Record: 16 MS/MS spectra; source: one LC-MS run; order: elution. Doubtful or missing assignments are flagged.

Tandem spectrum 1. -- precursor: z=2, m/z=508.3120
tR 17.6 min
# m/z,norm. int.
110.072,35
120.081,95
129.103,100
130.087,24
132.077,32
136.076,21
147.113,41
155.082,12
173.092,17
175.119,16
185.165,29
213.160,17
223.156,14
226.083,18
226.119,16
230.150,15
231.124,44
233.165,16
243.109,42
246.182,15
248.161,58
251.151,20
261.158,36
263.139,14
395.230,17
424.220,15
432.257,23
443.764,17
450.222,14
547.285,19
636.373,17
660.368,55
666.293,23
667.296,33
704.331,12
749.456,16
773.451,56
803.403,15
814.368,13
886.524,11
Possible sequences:
1. KHILVYNK as its M+1 isotope | confident, 99%
Modifications: none; Chemical formula: C48H79N13O11; Theoretical neutral mass: 1013.6022 Da; Precursor neutral mass: 1014.609 Da (M+1 peak)
Annotation: 110.072 imm(H), 129.103 y1-H2O, 130.087 y1-NH3, 136.076 imm(Y), 147.113 y1, 261.158 y2, 424.220 y3, 443.764 y7^2+, 636.373 y5, 749.456 y6, 886.524 y7

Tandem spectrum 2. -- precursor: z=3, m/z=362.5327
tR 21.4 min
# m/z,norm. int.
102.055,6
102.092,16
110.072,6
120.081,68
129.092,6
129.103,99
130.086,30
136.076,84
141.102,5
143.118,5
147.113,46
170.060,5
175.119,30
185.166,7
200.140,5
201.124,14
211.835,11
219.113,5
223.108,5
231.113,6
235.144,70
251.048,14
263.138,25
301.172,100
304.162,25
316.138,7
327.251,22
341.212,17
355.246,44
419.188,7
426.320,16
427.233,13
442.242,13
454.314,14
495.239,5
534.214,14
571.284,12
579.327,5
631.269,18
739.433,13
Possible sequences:
1. RVVVPDDER as its M+1 isotope | confident, 99%
Modifications: none; Chemical formula: C45H77N15O16; Theoretical neutral mass: 1083.5673 Da; Precursor neutral mass: 1084.576 Da (M+1 peak)
Annotation: 102.055 imm(E), 175.119 y1, 304.162 y2, 316.138 y5^2+, 327.251 a3, 355.246 b3, 419.188 y3, 426.320 a4, 454.314 b4, 534.214 y4, 631.269 y5

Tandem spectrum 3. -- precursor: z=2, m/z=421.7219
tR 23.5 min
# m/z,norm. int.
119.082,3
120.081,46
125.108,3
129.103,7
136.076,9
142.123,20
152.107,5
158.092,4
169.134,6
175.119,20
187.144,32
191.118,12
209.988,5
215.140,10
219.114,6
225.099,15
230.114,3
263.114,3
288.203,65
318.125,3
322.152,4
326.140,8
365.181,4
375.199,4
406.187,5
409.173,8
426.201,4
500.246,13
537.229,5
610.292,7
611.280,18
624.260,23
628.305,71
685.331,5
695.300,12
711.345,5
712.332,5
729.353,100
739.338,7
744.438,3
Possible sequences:
1. ITQDD[Dehydrated]IR | tentative, 45%
2. ITQD[Dehydrated]DIR | tentative, 45%
Same sequence; the site is what is uncertain.
Precursor neutral mass: 841.429 Da
Annotation, assuming the first: 158.092 y1-NH3, 175.119 y1, 187.144 a2, 215.140 b2, 230.114 int. TQ, 288.203 y2, 365.181 y6^2+, 500.246 y4, 537.229 b5-H2O, 610.292 y5-H2O, 611.280 y5-NH3, 628.305 y5, 711.345 y6-H2O, 712.332 y6-NH3, 729.353 y6

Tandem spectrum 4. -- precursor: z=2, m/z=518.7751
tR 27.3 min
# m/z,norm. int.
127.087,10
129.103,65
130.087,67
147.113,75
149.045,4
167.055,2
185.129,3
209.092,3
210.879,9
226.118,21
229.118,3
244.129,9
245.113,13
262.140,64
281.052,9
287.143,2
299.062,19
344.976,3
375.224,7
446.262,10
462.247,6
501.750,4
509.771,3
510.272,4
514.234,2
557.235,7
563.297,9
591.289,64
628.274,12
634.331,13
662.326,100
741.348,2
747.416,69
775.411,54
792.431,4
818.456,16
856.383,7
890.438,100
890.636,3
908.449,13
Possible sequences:
1. [Carbamidomethyl]-RFTEALDK | leaning, 70%
2. other | doubtful, 30%
Precursor neutral mass: 1035.536 Da
Annotation: 129.103 y1-H2O, 130.087 y1-NH3, 147.113 y1, 185.129 int. AL, 229.118 int. LD, 244.129 y2-H2O, 245.113 y2-NH3, 262.140 y2, 287.143 b4-H2O^2+, 375.224 y3, 446.262 y4, 462.247 b3, 509.771 p-H2O^2+, 510.272 p-H2O^2+ isotope, 563.297 a4, 591.289 b4, 634.331 a5, 662.326 b5, 747.416 a6, 775.411 b6, 890.438 b7

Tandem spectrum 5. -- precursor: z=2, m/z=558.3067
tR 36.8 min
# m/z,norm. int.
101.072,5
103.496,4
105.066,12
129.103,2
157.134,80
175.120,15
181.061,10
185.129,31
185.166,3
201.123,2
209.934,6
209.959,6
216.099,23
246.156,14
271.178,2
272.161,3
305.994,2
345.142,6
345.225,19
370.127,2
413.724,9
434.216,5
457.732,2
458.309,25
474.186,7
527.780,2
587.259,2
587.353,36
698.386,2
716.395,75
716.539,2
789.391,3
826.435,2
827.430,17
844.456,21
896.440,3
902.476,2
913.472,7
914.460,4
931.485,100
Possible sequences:
1. ALSQEEIVAR | confident, 99%
Modifications: none; Chemical formula: C47H82N14O17; Theoretical neutral mass: 1114.5982 Da; Precursor error: +0.5 ppm; Precursor neutral mass: 1114.599 Da
Annotation: 101.072 imm(Q), 157.134 a2, 175.120 y1, 185.129 b2, 201.123 int. LS, 216.099 int. SQ, 246.156 y2, 272.161 b3, 345.142 int. SQE, 345.225 y3, 413.724 y7-H2O^2+, 457.732 y8-NH3^2+, 458.309 y4, 474.186 int. SQEE, 587.353 y5, 698.386 y6-H2O, 716.395 y6, 827.430 y7-NH3, 844.456 y7, 913.472 y8-H2O, 914.460 y8-NH3, 931.485 y8

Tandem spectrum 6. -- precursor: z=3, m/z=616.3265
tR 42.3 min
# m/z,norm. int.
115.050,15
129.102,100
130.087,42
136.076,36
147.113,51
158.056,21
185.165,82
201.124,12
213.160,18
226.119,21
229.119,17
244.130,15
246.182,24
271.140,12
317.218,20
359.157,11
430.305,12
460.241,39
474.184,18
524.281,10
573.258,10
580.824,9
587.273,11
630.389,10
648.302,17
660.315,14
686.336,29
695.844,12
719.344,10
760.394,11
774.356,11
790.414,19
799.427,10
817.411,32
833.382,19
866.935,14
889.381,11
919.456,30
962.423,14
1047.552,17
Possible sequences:
1. IVDKDDIKEC[Carbamidomethyl]AEIAVK as its M+1 isotope | confident, 99%
Modifications: carbamidomethylation on C10; Chemical formula: C79H136N20O28S; Theoretical neutral mass: 1844.9554 Da; Precursor neutral mass: 1845.958 Da (M+1 peak)
Annotation: 129.102 y1-H2O, 130.087 y1-NH3, 147.113 y1, 185.165 a2, 201.124 int. DI-CO, 213.160 b2, 229.119 int. DI, 244.130 int. DK, 246.182 y2, 317.218 y3, 359.157 int. DKD, 430.305 y4, 474.184 int. DKDD, 524.281 y9^2+, 580.824 y10^2+, 630.389 y6, 686.336 b6, 695.844 y12^2+, 790.414 y7, 799.427 b7, 817.411 y14^2+, 919.456 y8, 1047.552 y9

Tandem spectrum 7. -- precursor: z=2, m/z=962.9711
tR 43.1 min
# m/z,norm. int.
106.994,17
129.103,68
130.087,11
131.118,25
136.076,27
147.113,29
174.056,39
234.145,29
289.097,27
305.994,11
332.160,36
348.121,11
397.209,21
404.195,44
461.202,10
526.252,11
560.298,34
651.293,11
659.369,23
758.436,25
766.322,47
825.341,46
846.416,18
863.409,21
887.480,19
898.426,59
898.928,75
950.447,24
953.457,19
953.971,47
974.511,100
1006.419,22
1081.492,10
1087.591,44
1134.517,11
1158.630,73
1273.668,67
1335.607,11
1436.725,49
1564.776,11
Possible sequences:
1. KAC[Carbamidomethyl]QYDAISEVVRPC[Carbamidomethyl]K as its M+1 isotope | confident, 99%
Modifications: carbamidomethylation on C3 and carbamidomethylation on C15; Chemical formula: C81H134N24O26S2; Theoretical neutral mass: 1922.9343 Da; Precursor neutral mass: 1923.928 Da (M+1 peak)
Annotation: 129.103 y1-H2O, 130.087 y1-NH3, 136.076 imm(Y), 147.113 y1, 289.097 int. C[Carbamidomethyl]Q, 404.195 y3, 560.298 y4, 651.293 b5, 659.369 y5, 758.436 y6, 766.322 b6, 887.480 y7, 898.426 y15^2+, 898.928 y15^2+ isotope, 950.447 b8, 953.457 p-H2O^2+, 953.971 p-NH3^2+, 974.511 y8, 1087.591 y9, 1158.630 y10, 1273.668 y11, 1436.725 y12, 1564.776 y13

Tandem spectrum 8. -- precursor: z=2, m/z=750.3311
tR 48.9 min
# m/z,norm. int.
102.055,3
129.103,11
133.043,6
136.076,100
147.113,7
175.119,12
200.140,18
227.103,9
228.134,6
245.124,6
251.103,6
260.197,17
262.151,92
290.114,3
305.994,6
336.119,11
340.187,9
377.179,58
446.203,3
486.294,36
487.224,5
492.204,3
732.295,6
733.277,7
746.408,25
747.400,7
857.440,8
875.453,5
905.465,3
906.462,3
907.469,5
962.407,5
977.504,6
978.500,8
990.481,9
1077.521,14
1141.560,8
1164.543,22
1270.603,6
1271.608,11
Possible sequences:
1. N[Deamidated]GYSSDEPYPEIK | fairly confident, 90%
Modifications: deamidation on N1; Chemical formula: C66H94N14O26; Theoretical neutral mass: 1498.6464 Da; Precursor error: +0.9 ppm; Precursor neutral mass: 1498.648 Da
Annotation: 102.055 imm(E), 129.103 y1-H2O, 136.076 imm(Y), 147.113 y1, 227.103 int. EP, 251.103 int. YS, 260.197 y2, 336.119 b3, 340.187 int. PEI, 486.294 y4, 487.224 y8-NH3^2+, 746.408 y6, 857.440 y7-H2O, 875.453 y7, 990.481 y8, 1077.521 y9, 1164.543 y10

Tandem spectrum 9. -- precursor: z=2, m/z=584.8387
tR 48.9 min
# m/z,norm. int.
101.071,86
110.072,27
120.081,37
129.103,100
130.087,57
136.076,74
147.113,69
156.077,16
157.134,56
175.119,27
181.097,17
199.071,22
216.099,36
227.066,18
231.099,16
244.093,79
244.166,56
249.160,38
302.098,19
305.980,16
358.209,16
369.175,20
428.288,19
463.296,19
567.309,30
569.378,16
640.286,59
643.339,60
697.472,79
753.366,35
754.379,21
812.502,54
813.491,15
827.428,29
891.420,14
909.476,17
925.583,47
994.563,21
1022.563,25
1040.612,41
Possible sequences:
1. [Carbamidomethyl]-ADLDLRPALK | leaning, 80%
2. other | doubtful, 20%
Precursor neutral mass: 1167.663 Da
Annotation: 101.071 a1, 129.103 y1-H2O, 130.087 y1-NH3, 147.113 y1, 216.099 a2, 244.093 b2, 428.288 y4, 463.296 y8^2+, 697.472 y6, 812.502 y7, 909.476 b8, 925.583 y8, 994.563 a9, 1022.563 b9, 1040.612 y9

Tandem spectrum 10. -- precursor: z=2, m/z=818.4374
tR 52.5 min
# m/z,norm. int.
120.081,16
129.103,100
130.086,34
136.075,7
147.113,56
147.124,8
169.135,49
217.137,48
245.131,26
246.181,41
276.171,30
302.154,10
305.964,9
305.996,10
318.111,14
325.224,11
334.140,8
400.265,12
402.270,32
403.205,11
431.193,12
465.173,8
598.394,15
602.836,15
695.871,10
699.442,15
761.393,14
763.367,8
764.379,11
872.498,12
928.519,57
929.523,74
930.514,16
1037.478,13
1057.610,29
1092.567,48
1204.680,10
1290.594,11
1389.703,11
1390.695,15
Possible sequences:
1. IMGEFKGGDTPVGVVK as its M+2 isotope | confident, 99%
Modifications: none; Chemical formula: C73H120N18O22S; Theoretical neutral mass: 1632.8545 Da; Precursor neutral mass: 1634.860 Da (M+2 peak)
Annotation: 120.081 imm(F), 129.103 y1-H2O, 130.086 y1-NH3, 147.113 y1, 217.137 a2, 245.131 b2, 246.181 y2, 302.154 b3, 318.111 int. MGE, 334.140 int. GEF, 402.270 y4, 403.205 a4, 431.193 b4, 598.394 y6, 699.442 y7, 763.367 b7, 928.519 y10, 929.523 y10 isotope

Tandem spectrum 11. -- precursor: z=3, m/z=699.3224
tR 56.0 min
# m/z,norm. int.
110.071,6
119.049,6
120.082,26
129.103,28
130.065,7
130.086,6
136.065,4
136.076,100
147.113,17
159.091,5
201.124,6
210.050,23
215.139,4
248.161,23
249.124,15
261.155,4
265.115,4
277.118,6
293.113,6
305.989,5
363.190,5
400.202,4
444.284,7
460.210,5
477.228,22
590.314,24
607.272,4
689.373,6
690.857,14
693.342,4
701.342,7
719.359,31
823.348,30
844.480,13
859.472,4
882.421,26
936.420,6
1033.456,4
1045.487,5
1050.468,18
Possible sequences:
1. KFSN[Deamidated]ETDLNYYEINDTK as its M+1 isotope | fairly confident, 90%
Modifications: deamidation on N4; Chemical formula: C92H135N21O35; Theoretical neutral mass: 2093.9429 Da; Precursor neutral mass: 2094.945 Da (M+1 peak)
Annotation: 120.082 imm(F), 129.103 y1-H2O, 130.086 y1-NH3, 136.076 imm(Y), 147.113 y1, 248.161 y2, 293.113 int. YE, 363.190 y3, 460.210 y4-NH3, 477.228 y4, 590.314 y5, 607.272 b5, 701.342 y6-H2O, 719.359 y6, 823.348 b7, 882.421 y7, 936.420 b8, 1033.456 b9-NH3, 1045.487 y8, 1050.468 b9

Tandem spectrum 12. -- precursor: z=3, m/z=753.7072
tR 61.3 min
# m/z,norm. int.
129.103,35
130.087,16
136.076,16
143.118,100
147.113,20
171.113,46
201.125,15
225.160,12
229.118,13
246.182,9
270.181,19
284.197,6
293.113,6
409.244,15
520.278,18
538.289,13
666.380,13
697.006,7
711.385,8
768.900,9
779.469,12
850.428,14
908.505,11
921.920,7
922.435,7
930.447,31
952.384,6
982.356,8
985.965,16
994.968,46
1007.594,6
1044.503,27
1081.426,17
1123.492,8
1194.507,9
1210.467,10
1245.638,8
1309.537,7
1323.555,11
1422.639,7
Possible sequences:
1. GLVEC[Carbamidomethyl]YDREEVEIKEYVK as its M+1 isotope | confident, 99%
Modifications: carbamidomethylation on C5; Chemical formula: C99H156N24O34S; Theoretical neutral mass: 2257.0936 Da; Precursor neutral mass: 2258.100 Da (M+1 peak)
Annotation: 129.103 y1-H2O, 130.087 y1-NH3, 136.076 imm(Y), 143.118 a2, 147.113 y1, 171.113 b2, 201.125 int. VE-CO, 229.118 int. VE, 246.182 y2, 270.181 b3, 293.113 int. EY, 409.244 y3, 520.278 y4-H2O, 538.289 y4, 666.380 y5, 711.385 y11^2+, 768.900 y12^2+, 779.469 y6, 850.428 y13^2+, 908.505 y7, 930.447 y14^2+, 985.965 y15-H2O^2+, 994.968 y15^2+, 1044.503 y16^2+

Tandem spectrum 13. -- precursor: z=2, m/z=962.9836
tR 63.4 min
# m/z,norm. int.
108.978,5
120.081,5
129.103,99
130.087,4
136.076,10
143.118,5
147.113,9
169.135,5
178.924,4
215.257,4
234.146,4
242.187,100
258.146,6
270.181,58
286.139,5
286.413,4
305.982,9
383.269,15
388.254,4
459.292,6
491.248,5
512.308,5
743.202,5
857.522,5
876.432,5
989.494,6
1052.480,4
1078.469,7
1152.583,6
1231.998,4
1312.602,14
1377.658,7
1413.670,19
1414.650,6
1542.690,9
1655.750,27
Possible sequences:
1. [Carbamidomethyl]-VIIETC[Carbamidomethyl]YLDEDEKIK | leaning, 70%
2. other | doubtful, 30%
Precursor neutral mass: 1923.953 Da
Annotation: 129.103 a1, 130.087 y1-NH3, 136.076 imm(Y), 147.113 y1, 242.187 a2, 258.146 int. EK, 270.181 b2, 383.269 b3, 512.308 b4, 876.432 y7, 1152.583 y9, 1312.602 y10, 1413.670 y11, 1542.690 y12

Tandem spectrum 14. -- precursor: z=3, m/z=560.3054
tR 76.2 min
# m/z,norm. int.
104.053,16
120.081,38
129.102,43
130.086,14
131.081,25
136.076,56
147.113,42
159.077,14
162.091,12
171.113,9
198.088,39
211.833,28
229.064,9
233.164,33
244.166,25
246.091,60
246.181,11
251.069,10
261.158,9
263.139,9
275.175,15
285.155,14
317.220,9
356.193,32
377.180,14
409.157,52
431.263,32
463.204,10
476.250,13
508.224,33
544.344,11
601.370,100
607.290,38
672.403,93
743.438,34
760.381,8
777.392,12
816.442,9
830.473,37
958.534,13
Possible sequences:
1. MNYVVLGASAAGINAVK as its M+1 isotope | confident, 99%
Modifications: none; Chemical formula: C74H124N20O22S; Theoretical neutral mass: 1676.8920 Da; Precursor neutral mass: 1677.894 Da (M+1 peak)
Annotation: 104.053 imm(M), 129.102 y1-H2O, 130.086 y1-NH3, 131.081 int. AS-CO, 136.076 imm(Y), 147.113 y1, 159.077 int. AS, 171.113 int. LG, 229.064 b2-NH3, 246.091 b2, 246.181 y2, 263.139 int. YV, 285.155 int. GIN, 317.220 y3, 356.193 int. AGIN, 377.180 int. NYV, 409.157 b3, 431.263 y4, 476.250 int. NYVV, 508.224 b4, 544.344 y5, 601.370 y6, 607.290 b5, 672.403 y7, 743.438 y8, 760.381 b7-NH3, 777.392 b7, 830.473 y9, 958.534 y11

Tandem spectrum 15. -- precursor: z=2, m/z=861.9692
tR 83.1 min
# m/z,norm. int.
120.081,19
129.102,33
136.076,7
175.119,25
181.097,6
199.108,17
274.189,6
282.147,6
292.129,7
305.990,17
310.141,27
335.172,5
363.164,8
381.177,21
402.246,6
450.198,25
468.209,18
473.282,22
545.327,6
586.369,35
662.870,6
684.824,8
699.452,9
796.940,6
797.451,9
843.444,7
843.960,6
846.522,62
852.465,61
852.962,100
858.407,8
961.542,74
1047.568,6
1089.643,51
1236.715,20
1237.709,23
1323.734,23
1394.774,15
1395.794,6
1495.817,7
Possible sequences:
1. EPTASFKDFILAQVR as its M+1 isotope | confident, 99%
Modifications: none; Chemical formula: C79H124N20O23; Theoretical neutral mass: 1720.9148 Da; Precursor neutral mass: 1721.924 Da (M+1 peak)
Annotation: 120.081 imm(F), 175.119 y1, 199.108 a2, 274.189 y2, 310.141 b3-H2O, 381.177 b4-H2O, 402.246 y3, 468.209 b5-H2O, 473.282 y4, 545.327 y9^2+, 586.369 y5, 699.452 y6, 796.940 y14^2+, 846.522 y7, 852.465 p-H2O^2+, 852.962 p-NH3^2+, 858.407 b8-H2O, 961.542 y8, 1089.643 y9, 1236.715 y10, 1237.709 y10 isotope, 1323.734 y11, 1394.774 y12, 1495.817 y13

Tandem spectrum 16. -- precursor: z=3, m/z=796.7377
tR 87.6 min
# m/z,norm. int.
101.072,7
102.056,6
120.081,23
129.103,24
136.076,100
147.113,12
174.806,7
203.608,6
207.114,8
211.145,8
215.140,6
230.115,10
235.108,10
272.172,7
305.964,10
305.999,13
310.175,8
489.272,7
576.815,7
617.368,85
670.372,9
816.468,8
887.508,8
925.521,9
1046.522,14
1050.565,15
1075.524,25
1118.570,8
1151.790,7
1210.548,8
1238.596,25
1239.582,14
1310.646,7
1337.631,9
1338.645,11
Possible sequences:
1. YMRPLIDEGYVYAAQPPLYK as its M+1 isotope | fairly confident, 90%
Modifications: none; Chemical formula: C113H167N25O30S; Theoretical neutral mass: 2386.2031 Da; Precursor neutral mass: 2387.191 Da (M+1 peak)
Annotation: 101.072 imm(Q), 102.056 imm(E), 129.103 y1-H2O, 136.076 imm(Y), 147.113 y1, 207.114 int. YA-CO, 211.145 int. PL, 235.108 int. YA, 310.175 y2, 617.368 y5, 816.468 y7, 887.508 y8, 1050.565 y9, 1075.524 b9, 1238.596 b10, 1337.631 b11, 1338.645 b11 isotope

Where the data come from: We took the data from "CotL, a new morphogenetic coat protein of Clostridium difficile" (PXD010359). Biological source: Clostridioides difficile 630. The study characterises CotL, a spore coat protein of Clostridioides difficile needed for assembly of the spore coat and exosporium. Shotgun proteomics of purified spores was used to identify spore proteins. Only one run, from strain 630 spores, is deposited here. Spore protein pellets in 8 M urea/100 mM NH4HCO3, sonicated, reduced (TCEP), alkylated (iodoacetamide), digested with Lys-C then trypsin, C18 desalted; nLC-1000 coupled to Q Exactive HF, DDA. Experimental condition: strain: 630; material: spores; extract: total spore proteins, urea 8 M. Digestion: trypsin. Instrument: Q Exactive HF; fragmentation: HCD.